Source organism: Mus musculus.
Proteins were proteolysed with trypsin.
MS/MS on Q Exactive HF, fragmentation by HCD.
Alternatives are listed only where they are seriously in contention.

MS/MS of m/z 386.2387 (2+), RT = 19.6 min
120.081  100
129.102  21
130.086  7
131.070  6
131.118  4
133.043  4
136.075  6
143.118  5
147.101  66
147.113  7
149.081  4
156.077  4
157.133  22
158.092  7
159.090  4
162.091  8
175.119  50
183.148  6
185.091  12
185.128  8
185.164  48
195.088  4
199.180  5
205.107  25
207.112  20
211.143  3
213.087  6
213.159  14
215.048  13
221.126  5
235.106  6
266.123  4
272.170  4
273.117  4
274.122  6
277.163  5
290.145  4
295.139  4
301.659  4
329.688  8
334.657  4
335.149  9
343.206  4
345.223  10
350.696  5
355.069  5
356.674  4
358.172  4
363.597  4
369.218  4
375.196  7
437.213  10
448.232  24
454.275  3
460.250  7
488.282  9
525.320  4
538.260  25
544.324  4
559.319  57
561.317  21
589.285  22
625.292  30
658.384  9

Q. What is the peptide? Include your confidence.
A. LVALAER, probability 99%

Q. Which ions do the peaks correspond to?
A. 559.319 is y5; 175.119 is y1; 185.164 is a2; 213.159 is b2; 658.384 is y6; 488.282 is y4; 158.092 is y1-NH3; 375.196 is y3; 358.172 is y3-NH3